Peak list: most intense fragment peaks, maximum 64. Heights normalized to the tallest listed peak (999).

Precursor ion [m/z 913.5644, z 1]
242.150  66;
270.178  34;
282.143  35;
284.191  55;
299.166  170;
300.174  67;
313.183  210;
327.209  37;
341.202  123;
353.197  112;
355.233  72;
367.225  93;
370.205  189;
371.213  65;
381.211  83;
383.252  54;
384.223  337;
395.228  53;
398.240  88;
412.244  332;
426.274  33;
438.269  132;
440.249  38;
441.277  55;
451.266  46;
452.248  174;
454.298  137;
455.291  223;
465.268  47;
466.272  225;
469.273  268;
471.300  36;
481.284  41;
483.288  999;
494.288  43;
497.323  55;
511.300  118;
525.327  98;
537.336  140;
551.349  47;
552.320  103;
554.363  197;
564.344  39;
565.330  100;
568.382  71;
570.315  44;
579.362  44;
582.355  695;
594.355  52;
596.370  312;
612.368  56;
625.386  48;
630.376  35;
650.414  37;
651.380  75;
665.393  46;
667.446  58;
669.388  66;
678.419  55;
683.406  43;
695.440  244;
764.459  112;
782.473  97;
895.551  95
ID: VAIQAVLSL - 0.98
Mods: none | Elemental formula: C42H76N10O12 | Monoisotopic mass: 912.5644 Da | Bond coverage: 6 of 8 | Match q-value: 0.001 | Neutral mass: 912.557 Da | Residues the ladder does not order: V1-I3
Interpreted peaks:
242.15 → internal IQ
284.19 → b3
299.17 → internal QAV
300.17 → internal QAV 13C
313.18 → internal AIQ
384.22 → internal AIQA
395.23 → b4-17
412.24 → b4
455.29 → a5
483.29 → b5
554.36 → a6
564.34 → b6-18
565.33 → b6-17
582.36 → b6
612.37 → y6-18
630.38 → y6
667.45 → a7
678.42 → b7-17
695.44 → b7
764.46 → b8-18
782.47 → b8
895.55 → precursor-18

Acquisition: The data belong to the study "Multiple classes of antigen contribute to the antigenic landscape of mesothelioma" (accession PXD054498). The sample comes from Homo sapiens. Sample details: material: pleural effusion cells; clinical group: epithelioid malignant pleural mesothelioma; extract: HLA class I peptides (W6/32 immunoprecipitation). No protease digestion was performed before the peptides were measured. The peptides were measured on Bruker Daltonics timsTOF series.